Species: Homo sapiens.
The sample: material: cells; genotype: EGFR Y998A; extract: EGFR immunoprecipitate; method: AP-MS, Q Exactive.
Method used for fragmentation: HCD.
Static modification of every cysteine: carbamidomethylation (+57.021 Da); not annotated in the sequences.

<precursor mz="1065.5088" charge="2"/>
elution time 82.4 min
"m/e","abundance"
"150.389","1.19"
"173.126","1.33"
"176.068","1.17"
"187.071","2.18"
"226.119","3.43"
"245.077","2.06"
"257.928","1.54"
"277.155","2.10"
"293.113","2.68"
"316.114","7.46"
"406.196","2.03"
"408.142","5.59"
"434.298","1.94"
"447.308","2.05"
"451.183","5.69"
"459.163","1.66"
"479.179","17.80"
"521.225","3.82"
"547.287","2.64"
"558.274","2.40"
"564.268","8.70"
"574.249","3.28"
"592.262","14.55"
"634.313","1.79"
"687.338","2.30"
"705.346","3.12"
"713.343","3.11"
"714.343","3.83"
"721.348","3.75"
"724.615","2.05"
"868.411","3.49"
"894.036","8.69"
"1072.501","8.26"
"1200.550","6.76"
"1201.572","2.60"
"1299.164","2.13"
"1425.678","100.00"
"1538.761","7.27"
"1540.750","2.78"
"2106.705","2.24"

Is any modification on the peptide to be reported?
No reportable modification.

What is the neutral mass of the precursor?
Subtract 1.00728 from the m/z and multiply the result by 2: 2129.003 Da.

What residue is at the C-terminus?
R, arginine.

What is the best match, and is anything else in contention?
ADEYLIPQQGFFSSPSTSR - 99%

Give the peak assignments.
547.287 = y_5, 634.313 = y_6, 721.348 = y_7, 868.411 = y_8, 1072.501 = y_10, 1200.550 = y_11, 1425.678 = y_13, 713.343 = y_13++, 1538.761 = y_14, 187.071 = b_2, 316.114 = b_3, 479.179 = b_4, 592.262 = b_5, 705.346 = b_6, 574.249 = b_5-H2O, 687.338 = b_6-H2O, 451.183 = a_4, 564.268 = a_5, 226.119 = int. PQ, 245.077 = int. DE, 277.155 = int. YL, 293.113 = int. EY, 406.196 = int. EYL, 408.142 = int. DEY, 521.225 = int. DEYL

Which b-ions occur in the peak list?
b2, b3, b4, b5 and b6.

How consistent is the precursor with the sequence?
Since the calculated m/z is 1065.5106, the error works out to -1.6 ppm.